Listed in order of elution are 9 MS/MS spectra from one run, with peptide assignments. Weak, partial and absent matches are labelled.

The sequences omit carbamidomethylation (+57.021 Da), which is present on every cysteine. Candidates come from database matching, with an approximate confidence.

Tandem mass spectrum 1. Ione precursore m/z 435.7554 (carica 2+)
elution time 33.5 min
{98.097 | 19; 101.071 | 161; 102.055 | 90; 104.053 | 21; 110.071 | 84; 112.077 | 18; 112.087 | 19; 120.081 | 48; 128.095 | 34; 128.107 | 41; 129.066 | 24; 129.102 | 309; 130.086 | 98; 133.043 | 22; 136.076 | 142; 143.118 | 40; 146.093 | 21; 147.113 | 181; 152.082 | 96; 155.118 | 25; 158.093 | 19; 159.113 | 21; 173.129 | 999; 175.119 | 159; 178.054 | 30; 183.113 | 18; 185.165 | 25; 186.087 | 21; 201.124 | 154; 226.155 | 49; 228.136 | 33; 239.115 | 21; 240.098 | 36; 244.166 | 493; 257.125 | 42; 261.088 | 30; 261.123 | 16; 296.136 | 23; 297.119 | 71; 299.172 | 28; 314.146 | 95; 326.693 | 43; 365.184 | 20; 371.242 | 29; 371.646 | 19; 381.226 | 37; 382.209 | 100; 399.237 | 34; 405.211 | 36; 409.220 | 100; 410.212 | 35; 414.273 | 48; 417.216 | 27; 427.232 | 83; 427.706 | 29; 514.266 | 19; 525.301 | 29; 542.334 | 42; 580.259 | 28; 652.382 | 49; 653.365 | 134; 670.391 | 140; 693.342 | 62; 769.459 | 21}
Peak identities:
mz,ion
147.113,y1 +K
244.166,y2 +P
414.273,y4 +GI
542.334,y5 +Q
670.391,y6 +Q
769.459,y7 +V
201.124,b2 +TV
514.266,b5 +QQG
129.102,y1-H2O
130.086,y1-NH3
226.155,y2-H2O
525.301,y5-NH3
653.365,y6-NH3
183.113,b2-H2O
173.129,a2
158.093,int. QG-CO
186.087,int. QG
228.136,int. VQ
257.125,int. QQ
299.172,int. QGI
314.146,int. QQG
427.232,int. QQGI
101.071,Q immonium
Plausible peptides: {"TVQQGIPK": "confident"}

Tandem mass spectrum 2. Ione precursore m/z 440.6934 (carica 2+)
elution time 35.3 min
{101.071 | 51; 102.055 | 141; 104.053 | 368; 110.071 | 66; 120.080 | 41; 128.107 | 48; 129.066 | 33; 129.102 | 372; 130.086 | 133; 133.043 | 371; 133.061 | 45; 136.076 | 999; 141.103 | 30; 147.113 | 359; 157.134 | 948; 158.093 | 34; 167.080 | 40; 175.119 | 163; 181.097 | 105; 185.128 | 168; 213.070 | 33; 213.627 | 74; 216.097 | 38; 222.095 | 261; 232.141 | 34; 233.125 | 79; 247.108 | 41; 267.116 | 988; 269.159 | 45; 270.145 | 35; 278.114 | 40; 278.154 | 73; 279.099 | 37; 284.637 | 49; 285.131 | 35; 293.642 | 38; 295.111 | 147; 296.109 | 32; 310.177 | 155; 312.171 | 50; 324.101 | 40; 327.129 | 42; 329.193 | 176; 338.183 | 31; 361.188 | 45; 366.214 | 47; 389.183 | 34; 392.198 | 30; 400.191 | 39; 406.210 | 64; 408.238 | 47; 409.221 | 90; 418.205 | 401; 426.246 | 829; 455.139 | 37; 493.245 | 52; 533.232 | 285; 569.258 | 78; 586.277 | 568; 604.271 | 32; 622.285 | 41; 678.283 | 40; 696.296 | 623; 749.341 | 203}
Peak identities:
mz,ion
175.119,y1 +R
232.141,y2 +G
329.193,y3 +P
426.246,y4 +P
213.627,y4++
586.277,y5 +C
293.642,y5++
749.341,y6 +Y
295.111,b2 +MY
455.139,b3 +C
158.093,y1-NH3
408.238,y4-H2O
409.221,y4-NH3
285.131,y5-NH3++
267.116,a2
296.109,int. YC-CO
324.101,int. YC
104.053,M immonium
133.043,C(cam) immonium
136.076,Y immonium
Plausible peptides: {"MYCPPGR": "confident"}
Probably mixed in: KYNYGAETNMK [z=3] - y1 147.113, y2 278.154, y3 392.198, b3 406.210, y4 493.245, y5 622.285

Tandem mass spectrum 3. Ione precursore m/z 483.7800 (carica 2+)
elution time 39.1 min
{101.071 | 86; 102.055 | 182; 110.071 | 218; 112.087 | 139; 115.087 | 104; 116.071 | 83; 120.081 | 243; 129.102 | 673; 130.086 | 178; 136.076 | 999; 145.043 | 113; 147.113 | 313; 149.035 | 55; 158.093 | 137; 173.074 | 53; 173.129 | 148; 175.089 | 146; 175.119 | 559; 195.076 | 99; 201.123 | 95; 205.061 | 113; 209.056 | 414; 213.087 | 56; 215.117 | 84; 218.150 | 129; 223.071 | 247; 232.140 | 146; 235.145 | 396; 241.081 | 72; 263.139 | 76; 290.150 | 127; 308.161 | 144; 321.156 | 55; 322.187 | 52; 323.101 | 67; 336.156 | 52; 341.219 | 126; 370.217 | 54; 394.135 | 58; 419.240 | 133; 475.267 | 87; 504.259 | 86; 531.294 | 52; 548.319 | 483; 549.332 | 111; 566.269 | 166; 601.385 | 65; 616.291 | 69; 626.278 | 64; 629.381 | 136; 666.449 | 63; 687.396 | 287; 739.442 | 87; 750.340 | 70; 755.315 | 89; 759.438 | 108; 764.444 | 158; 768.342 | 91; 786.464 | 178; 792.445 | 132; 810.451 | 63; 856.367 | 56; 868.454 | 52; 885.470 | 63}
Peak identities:
mz,ion
175.119,y1 +R
548.319,y4 +PLY
263.139,b2 +YV
419.240,b3 +R
629.381,b5 +PL
792.445,b6 +Y
158.093,y1-NH3
321.156,y2-NH3
531.294,y4-NH3
687.396,y5-NH3
786.464,y6-NH3
235.145,a2
601.385,a5
764.444,a6
475.267,precursor-NH3++
112.087,R-NH3 immonium
136.076,Y immonium
Plausible peptides: {"YVRPLYR": "likely"}

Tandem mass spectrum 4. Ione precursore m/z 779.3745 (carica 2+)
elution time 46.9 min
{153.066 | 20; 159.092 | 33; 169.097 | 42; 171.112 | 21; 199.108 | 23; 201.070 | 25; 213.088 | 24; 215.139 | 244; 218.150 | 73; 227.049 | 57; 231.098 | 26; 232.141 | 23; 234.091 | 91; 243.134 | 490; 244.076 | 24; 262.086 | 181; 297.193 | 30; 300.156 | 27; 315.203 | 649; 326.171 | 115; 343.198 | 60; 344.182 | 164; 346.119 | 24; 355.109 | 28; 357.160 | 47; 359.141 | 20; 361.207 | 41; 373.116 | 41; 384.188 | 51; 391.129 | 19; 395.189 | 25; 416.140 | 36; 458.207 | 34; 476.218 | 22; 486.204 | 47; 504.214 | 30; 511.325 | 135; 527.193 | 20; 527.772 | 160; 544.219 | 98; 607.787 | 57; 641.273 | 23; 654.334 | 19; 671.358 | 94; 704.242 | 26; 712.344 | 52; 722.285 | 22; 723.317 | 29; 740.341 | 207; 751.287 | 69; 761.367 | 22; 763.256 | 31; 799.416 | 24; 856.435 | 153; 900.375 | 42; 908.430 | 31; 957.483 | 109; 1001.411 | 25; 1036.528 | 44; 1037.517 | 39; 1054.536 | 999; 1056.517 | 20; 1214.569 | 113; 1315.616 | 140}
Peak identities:
mz,ion
218.150,y2 +AK
315.203,y3 +P
511.325,y5 +PV
671.358,y6 +C
799.416,y7 +Q
856.435,y8 +G
957.483,y9 +T
1054.536,y10 +P
527.772,y10++
1214.569,y11 +C
607.787,y11++
1315.616,y12 +T
243.134,b2 +IE
344.182,b3 +T
504.214,b4 +C
297.193,y3-H2O
654.334,y6-NH3
1036.528,y10-H2O
1037.517,y10-NH3
326.171,b3-H2O
486.204,b4-H2O
215.139,a2
476.218,a4
169.097,int. PA
171.112,int. PT-CO
199.108,int. PT
213.088,int. ET-H2O
231.098,int. ET
234.091,int. TC-CO
244.076,int. TC-H2O
262.086,int. TC
346.119,int. GQC
357.160,int. CPV
359.141,int. TCP
373.116,int. ETC-H2O
384.188,int. PTGQ
391.129,int. ETC
544.219,int. PTGQC
641.273,int. PTGQCP
Plausible peptides: {"IETCPTGQCPVPAK": "confident"}

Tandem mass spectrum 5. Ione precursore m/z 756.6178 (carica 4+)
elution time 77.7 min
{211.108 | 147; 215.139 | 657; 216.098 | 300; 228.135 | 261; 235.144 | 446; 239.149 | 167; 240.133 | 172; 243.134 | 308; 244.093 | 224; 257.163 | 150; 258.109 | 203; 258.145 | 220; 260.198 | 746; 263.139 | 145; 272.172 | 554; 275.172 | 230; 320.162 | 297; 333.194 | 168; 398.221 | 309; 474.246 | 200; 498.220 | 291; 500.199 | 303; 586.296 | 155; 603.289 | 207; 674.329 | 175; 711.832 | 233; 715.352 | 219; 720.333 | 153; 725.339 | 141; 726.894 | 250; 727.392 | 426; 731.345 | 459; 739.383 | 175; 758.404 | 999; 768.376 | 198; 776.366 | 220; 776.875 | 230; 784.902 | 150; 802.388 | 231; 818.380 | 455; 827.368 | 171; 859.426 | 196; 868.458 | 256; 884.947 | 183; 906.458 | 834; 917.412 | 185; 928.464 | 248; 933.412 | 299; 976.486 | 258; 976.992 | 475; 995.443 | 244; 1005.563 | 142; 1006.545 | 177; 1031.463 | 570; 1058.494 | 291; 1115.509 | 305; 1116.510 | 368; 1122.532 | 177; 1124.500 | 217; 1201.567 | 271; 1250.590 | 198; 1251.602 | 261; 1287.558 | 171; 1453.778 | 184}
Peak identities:
mz,ion
275.172,y2 +QK
1005.563,y8
726.894,y12++
976.486,y17++
243.134,b2 +EL
257.163,y2-H2O
258.145,y2-NH3
215.139,a2
727.392,y12++ iso1
976.992,y17++ iso1
Plausible peptides: {"ELAQEGQTNTPSAEDPVNHHFISFVQK": "possible"}
Probably mixed in: VYGASEPPSYDLSK [z=2] - b2 263.139, b3 320.162, y8 906.458, y10 1122.532, y12 1250.590

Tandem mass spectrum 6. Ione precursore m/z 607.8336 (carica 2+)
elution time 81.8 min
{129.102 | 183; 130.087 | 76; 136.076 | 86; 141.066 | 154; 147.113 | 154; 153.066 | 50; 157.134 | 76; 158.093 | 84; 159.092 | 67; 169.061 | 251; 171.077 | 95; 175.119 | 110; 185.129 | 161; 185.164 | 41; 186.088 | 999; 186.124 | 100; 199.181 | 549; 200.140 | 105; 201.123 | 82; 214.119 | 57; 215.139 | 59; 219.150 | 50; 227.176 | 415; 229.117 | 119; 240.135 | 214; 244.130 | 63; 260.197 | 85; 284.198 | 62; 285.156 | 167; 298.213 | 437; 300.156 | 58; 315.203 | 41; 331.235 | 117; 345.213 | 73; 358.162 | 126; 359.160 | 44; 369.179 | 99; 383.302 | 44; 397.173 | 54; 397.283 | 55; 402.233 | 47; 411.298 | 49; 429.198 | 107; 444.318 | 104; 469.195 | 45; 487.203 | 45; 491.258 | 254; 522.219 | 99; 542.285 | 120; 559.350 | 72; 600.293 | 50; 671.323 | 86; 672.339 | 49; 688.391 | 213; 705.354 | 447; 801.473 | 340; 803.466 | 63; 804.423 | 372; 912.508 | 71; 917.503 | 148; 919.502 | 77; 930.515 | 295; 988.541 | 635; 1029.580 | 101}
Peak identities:
mz,ion
147.113,y1 +K
260.197,y2 +I
331.235,y3 +A
444.318,y4 +L
559.350,y5 +D
688.391,y6 +E
801.473,y7 +I
930.515,y8 +E
1029.580,y9 +V
186.088,b2 +AN
285.156,b3 +V
129.102,y1-H2O
130.087,y1-NH3
912.508,y8-H2O
169.061,b2-NH3
397.173,b4-NH3
158.093,a2
300.156,int. DLA
358.162,int. IED
429.198,int. EDLA
487.203,int. EIED
Plausible peptides: {"ANVEIEDLAIK": "confident"}
Probably mixed in: IIALVVDSSAAR [z=2] - y1 175.119, b2 227.176, b3 298.213, b4 411.298, y5 491.258, y7 705.354, y8 804.423, y9 917.503, y10 988.541

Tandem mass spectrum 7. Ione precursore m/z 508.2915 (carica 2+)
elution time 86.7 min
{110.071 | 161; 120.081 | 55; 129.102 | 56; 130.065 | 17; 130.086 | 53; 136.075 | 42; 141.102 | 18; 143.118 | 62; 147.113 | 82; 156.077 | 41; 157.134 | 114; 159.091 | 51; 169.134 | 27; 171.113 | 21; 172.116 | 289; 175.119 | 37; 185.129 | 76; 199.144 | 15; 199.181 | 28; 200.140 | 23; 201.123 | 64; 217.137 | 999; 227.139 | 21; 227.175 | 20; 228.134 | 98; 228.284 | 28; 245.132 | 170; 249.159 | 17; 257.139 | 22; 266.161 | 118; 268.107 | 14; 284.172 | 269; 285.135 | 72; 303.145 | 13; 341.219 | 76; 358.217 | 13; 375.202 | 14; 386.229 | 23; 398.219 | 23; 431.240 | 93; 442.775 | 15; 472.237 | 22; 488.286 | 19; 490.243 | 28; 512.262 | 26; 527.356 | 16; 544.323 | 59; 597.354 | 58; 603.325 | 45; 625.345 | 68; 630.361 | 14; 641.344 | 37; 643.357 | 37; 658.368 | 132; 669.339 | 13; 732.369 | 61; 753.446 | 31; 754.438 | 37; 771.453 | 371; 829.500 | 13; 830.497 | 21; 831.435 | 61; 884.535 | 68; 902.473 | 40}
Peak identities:
mz,ion
147.113,y1 +K
284.172,y2 +H
431.240,y3 +F
544.323,y4 +L
658.368,y5 +N
771.453,y6 +L
386.229,y6++
884.535,y7 +I
442.775,y7++
245.132,b2 +MI
358.217,b3 +L
129.102,y1-H2O
130.086,y1-NH3
266.161,y2-H2O
641.344,y5-NH3
217.137,a2
199.181,int. IL-CO
200.140,int. LN-CO
227.175,int. IL
228.134,int. LN
257.139,int. FH-CO
285.135,int. FH
341.219,int. ILN
375.202,int. NLF
398.219,int. LFH
488.286,int. LNLF
512.262,int. NLFH
110.071,H immonium
120.081,F immonium
Plausible peptides: {"MILNLFHK": "confident"}

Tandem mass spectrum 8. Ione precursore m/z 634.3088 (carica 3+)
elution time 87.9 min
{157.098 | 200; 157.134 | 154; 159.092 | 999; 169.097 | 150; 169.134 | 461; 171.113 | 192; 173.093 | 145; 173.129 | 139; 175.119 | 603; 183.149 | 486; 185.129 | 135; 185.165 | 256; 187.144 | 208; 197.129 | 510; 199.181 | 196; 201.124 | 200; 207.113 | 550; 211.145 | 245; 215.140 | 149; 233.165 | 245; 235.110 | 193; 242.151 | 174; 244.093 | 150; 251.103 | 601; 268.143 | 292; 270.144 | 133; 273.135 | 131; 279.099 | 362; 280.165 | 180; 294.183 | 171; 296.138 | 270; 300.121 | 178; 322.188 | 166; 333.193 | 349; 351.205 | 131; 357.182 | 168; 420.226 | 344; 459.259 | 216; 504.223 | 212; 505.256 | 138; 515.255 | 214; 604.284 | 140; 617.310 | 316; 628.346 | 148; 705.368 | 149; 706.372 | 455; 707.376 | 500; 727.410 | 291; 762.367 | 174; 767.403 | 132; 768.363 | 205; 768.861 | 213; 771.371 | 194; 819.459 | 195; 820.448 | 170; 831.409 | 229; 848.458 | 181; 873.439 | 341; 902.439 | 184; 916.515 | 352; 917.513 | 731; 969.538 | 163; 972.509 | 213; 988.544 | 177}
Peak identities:
mz,ion
294.183,y2 +FK
351.205,y3 +G
504.223,b4
617.310,b5 +I
831.409,b7 +VD
902.439,b8 +A
333.193,y3-H2O
767.403,b7-CH4SO
Plausible peptides: {"RAEM[Oxidation]IVDAFNQMQGFK": "probable"}

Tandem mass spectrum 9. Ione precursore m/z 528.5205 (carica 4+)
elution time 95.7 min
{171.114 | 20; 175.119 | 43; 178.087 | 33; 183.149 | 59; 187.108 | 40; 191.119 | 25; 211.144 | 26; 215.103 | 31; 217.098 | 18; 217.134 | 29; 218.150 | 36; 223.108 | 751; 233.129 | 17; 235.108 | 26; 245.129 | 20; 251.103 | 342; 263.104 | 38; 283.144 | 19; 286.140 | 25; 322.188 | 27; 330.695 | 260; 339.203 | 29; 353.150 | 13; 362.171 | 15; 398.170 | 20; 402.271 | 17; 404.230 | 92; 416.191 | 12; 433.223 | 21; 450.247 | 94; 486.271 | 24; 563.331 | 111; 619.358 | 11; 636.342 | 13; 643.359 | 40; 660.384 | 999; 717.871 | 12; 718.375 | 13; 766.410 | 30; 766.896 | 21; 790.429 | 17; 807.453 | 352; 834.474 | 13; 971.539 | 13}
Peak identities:
mz,ion
218.150,y2 +AK
402.271,y4 +AL
834.474,y8
971.539,y9 +H
486.271,y9++
636.342,y12++ +GDK
717.871,y13++ +Y
263.104,b2 +FD
362.171,b3 +V
235.108,a2
718.375,y13++ iso1
Plausible peptides: {"FDVAFPYGDKHDAFVALAK": "probable"}
Probably mixed in: SYFPIQFR [z=2] - y1 175.119, b2 251.103, y2 322.188, b3 398.170, y3 450.247, y4 563.331, y5 660.384, y6 807.453

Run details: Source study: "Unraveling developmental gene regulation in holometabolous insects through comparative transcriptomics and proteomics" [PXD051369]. Sample from Bombyx mori. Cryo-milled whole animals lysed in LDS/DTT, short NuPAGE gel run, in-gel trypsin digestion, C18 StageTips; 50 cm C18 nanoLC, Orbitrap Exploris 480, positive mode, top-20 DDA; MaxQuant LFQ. Recorded for this sample: material: whole animal; time: egg, freshly laid (white); stage: egg. The digestion used trypsin. The measurements used Orbitrap Exploris 480 as the mass spectrometer and HCD for fragmentation.